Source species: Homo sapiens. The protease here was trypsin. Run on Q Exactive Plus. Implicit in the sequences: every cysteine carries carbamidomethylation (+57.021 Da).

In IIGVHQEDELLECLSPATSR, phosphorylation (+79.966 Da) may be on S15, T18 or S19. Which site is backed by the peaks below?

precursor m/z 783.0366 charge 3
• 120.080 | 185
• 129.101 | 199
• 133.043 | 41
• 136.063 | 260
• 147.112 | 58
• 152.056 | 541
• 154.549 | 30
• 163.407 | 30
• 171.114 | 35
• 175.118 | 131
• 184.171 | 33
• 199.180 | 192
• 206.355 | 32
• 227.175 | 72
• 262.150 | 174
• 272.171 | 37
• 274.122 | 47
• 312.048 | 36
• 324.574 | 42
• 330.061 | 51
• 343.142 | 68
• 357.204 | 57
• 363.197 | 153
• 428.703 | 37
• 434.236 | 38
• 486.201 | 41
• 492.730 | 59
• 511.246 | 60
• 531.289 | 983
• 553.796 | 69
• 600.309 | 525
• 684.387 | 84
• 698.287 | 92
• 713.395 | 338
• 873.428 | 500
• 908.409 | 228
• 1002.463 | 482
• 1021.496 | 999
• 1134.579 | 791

IIGVHQEDELLECLS(ph)PATSR, modified at S15. For y3 at 363.197, y4 at 434.236 and y5 at 531.289, S15 gives a match and placement on T18 gives none. Fits S15, not S19: y2 at 262.150, y3 at 363.197 and y5 at 531.289.

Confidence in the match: 99%
Fragment ions:
mz,ion
133.043,imm. C(cam)
171.114,int. IG
175.118,y1
199.180,a2
227.175,b2
262.150,y2
274.122,int. CL
357.204,y7-H3PO4++
363.197,y3
434.236,y4
486.201,y8++
511.246,b9++
531.289,y5
600.309,y6-H3PO4
698.287,y6
713.395,y7-H3PO4
873.428,y8-H3PO4
1002.463,y9-H3PO4
1021.496,b9
1134.579,b10